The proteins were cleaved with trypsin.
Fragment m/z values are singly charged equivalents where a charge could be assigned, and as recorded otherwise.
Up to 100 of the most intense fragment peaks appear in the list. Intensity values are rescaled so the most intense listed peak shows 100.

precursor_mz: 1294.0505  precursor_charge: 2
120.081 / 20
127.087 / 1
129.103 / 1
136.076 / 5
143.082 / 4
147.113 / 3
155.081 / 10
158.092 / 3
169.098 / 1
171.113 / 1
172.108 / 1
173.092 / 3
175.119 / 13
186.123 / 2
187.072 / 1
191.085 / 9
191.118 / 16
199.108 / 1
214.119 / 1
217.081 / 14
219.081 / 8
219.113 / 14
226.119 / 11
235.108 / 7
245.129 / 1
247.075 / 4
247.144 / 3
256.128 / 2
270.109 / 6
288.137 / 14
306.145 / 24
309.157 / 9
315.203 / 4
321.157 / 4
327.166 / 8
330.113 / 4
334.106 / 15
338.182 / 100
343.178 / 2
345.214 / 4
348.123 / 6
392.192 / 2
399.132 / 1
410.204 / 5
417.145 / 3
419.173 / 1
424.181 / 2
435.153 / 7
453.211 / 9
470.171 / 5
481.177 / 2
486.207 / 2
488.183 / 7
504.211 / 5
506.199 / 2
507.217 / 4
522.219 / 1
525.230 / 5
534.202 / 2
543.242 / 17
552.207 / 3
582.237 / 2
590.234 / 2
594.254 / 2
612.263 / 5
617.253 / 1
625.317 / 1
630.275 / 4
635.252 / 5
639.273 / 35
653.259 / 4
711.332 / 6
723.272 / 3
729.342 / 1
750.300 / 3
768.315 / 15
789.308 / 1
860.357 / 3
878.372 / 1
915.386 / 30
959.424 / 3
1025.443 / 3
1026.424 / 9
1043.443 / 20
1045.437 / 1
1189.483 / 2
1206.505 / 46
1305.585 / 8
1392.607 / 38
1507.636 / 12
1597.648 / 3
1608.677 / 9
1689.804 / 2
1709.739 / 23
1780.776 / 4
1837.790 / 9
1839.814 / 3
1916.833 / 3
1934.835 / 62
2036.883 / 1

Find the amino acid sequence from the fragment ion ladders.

Charge 2+ and m/z 1294.0505 put the neutral mass of the precursor at 2586.086 Da.

y fragments, read from the C-terminus, starting with one water and one proton (19.018):
y1 175.119: +156.101 = R
y2 338.182: +163.063 = Y
y3 453.211: +115.029 = D
y? 639.273: +186.062 = a gap that fits W, or A + D, or E + G (order open)
y? 768.315: +129.042 = E
y? 915.386: +147.071 = F
y? 1043.443: +128.057 = Q
y? 1206.505: +163.062 = Y
y? 1305.585: +99.080 = V
y? 1392.607: +87.022 = S
y? 1507.636: +115.029 = D
y? 1608.677: +101.041 = T
y? 1709.739: +101.062 = T
y? 1780.776: +71.037 = A
y? 1837.790: +57.014 = G
y? 1934.835: +97.045 = P
The whole peptide (MH+) lies 652.26 above the last y ion, matching unidentified residues

b series, read from the N-terminus, beginning at a proton (1.007):
b2 219.113: +218.106 = a gap that fits A + F (order open)
b3 306.145: +87.032 = S
b5 552.207: +246.062 = a gap that fits D + M (order open)
b6 653.259: +101.052 = T
b? 878.372: +225.113 = a gap that fits P + Q (order open)

That gives (218.106 Da)S(246.062 Da)TPGATTDSVYQFE(186.062 Da)DYR; these steps do not settle the rest.

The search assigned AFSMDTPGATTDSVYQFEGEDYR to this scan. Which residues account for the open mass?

218.106 Da is AF, whose residues add up to 218.106.
246.062 Da is MD, whose residues add up to 246.067.
186.062 Da is GE, whose residues add up to 186.064.
The peptide's calculated mass is 2586.086 Da.

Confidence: almost certain
Peak assignments:
  338.18 y2
  1934.84 y17
  1206.51 y9
  1392.61 y11
  639.27 y5
  915.39 y7
  306.15 b3
  1709.74 y14
  1043.44 y8
  120.08 immonium F
  543.24 int(PGATTD)
  191.12 a2
  334.11 int(SMD)
  768.32 y6
  288.14 b3-H2O
  219.11 b2
  217.08 int(DT)
  175.12 y1
  1507.64 y12
  226.12 int(PGA)
  155.08 int(PG)
  1608.68 y13
  191.09 int(SM-CO)
  453.21 y3
  1026.42 y8-NH3
  1837.79 y16
  1305.59 y10
  219.08 int(SM)
  327.17 int(TPGA)
  435.15 int(SMDT)
  235.11 int(FS)
  348.12 int(MDT)
  635.25 b6-H2O
  136.08 immonium Y
  653.26 b6
  1780.78 y15
  321.16 y2-NH3
  247.08 int(MD)
  330.11 int(MDT-H2O)
  552.21 b5
  158.09 y1-NH3
  1916.83 y17-H2O
  173.09 int(AT)
  860.36 b9-H2O
  256.13 int(TPG)
  1189.48 y9-NH3
  534.20 b5-H2O
  481.18 int(FSMD)
  171.11 int(TP-CO)
  127.09 int(PG-CO)
  199.11 int(TP)
  419.17 b4-H2O
  187.07 int(EG)
  878.37 b9